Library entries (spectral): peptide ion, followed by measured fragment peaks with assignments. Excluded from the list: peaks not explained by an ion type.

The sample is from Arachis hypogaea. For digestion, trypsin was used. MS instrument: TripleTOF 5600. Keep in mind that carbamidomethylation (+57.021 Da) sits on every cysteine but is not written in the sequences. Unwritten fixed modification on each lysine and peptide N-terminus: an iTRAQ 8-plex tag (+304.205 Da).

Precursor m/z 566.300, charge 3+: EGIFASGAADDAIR
175.119  420 "y1";
305.210  377 "whole tag";
359.244  432 "y3";
434.254  317 "b1";
463.279  113 "a2";
474.273  307 "y4";
491.271  1000 "b2";
576.372  250 "a3";
589.289  187 "y5";
604.366  876 "b3";
660.330  189 "y6";
731.361  187 "y7";
751.426  158 "b4";
788.397  367 "y8";
822.475  151 "b5";
875.404  315 "y9";
928.441  116 "y10-H2O";
946.476  201 "y10"
Estimated probability: 99%

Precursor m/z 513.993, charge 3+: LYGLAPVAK
136.076  168 "Y immonium";
141.102  86 "int AP-CO";
169.098  45 "int AP";
169.134  474 "int PV-CO";
197.130  143 "int PV";
221.093  29 "int YG";
268.166  50 "int APV";
305.211  215 "whole tag";
390.298  153 "a1";
418.296  654 "b1";
451.317  324 "y1";
522.355  594 "y2";
553.362  85 "a2";
581.360  205 "b2";
621.416  173 "y3";
638.382  1000 "b3";
718.475  377 "y4";
751.463  424 "b4";
794.505  27 "a5";
822.494  169 "b5"
Estimated probability: 99%

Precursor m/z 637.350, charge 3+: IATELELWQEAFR
102.055  155 "E immonium";
158.090  141 "y1-NH3";
159.092  820 "W immonium";
175.121  423 "y1";
305.212  247 "whole tag";
322.193  104 "y2";
329.147  120 "int QEA";
376.201  96 "y3-NH3";
390.301  143 "a1";
393.223  365 "y3";
418.291  1000 "b1";
489.339  351 "b2";
505.242  107 "y4-NH3";
522.270  267 "y4";
572.366  207 "b3-H2O";
590.373  195 "b3";
632.315  81 "y5-H2O";
633.299  148 "y5-NH3";
650.338  527 "y5";
691.433  150 "a4";
701.426  177 "b4-H2O";
719.435  565 "b4";
832.503  185 "b5";
836.398  476 "y6";
949.491  230 "y7";
961.563  275 "b6";
1074.615  90 "b7"
Estimated probability: 99%